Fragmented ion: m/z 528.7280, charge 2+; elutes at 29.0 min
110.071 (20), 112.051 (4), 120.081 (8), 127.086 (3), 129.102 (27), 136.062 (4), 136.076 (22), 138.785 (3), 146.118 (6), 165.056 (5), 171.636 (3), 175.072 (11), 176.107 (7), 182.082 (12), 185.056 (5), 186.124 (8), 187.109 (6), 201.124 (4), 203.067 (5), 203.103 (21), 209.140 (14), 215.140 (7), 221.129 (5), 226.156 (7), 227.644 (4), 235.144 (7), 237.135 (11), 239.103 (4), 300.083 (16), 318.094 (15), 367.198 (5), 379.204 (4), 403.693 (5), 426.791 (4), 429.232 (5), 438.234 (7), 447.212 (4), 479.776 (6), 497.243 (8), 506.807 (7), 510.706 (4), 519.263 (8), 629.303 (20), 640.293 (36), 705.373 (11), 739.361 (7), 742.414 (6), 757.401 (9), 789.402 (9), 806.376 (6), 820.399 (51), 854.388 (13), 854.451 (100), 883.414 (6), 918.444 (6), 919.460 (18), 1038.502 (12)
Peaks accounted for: y1 182.082; y3 367.198; y4 438.234; y6 640.293; y7 739.361; y8 854.388; b2 203.067; b3 318.094; b2-H2O 185.056; b3-H2O 300.083; a2 175.072; Imm-Y 136.076
Candidate peptides: {"DSDVSDAGKY": 0.99}
Modified residues: none
Precursor error: +0.7 ppm
Bonds covered: 6 of 9
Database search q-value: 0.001
From protein: Leucine-rich repeats and immunoglobulin-like domains protein 3 (LRIG3, Q6UXM1)
Residues: 756-765
Neutral mass: 1055.441 Da
Stretches of unproven order: D1-S2, S5-D6, G8-K9

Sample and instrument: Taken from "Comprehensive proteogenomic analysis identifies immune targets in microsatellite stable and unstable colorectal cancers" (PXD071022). Origin (species): Homo sapiens. The peptides were not produced by a protease digestion step. Instrument used: Orbitrap Ascend.